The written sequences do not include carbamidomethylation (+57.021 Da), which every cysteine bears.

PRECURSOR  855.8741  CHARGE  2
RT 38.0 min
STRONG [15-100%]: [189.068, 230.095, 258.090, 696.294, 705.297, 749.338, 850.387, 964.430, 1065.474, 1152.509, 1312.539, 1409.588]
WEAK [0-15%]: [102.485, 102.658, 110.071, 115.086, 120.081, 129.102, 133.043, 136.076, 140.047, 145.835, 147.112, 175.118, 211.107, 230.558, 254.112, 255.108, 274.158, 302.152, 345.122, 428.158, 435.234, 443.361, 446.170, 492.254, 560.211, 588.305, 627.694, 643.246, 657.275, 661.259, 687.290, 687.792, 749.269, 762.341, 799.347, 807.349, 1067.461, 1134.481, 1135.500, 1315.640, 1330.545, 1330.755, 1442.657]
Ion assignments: y_1 +R = 175.12, y_3 +PY = 435.23, y_4 +G = 492.25, y_6 +PC = 749.34, y_7 +T = 850.39, y_8 +N = 964.43, y_9 +T = 1065.47, y_10 +S = 1152.51, y_11 +C = 1312.54, y_12 +P = 1409.59, y_12++ = 705.30, b_2 +MG = 189.07, b_3 +I = 302.15, y_12-H2O++ = 696.29, a_3 = 274.16, internal PC-CO = 230.10, internal PC = 258.09, internal PCS = 345.12, internal PCST = 446.17, internal PCSTN = 560.21, internal PCSTNT = 661.26, imm C(cam) = 133.04, imm Y = 136.08
Likeliest peptide: MGIPCSTNTPCGPYR
Conf.: secure, 99%
Other possibilities: none
Calculated monoisotopic mass: 1709.7324 Da; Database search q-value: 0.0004; From protein: Uncharacterized protein LOC116297541 (LOC116297541, A0A6P8I287); Position in protein: 69-83; Peptide ends: one end was not made by the enzyme; Order taken from the database: M1-G2, P10-C11, P13-Y14

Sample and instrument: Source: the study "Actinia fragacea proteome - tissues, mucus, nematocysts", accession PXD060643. Source organism: Actinia fragacea. Recorded for this sample: extract: SDT buffer protein extract, trypsin digest. Proteolytic enzyme: trypsin. Spectrometer: Q Exactive HF.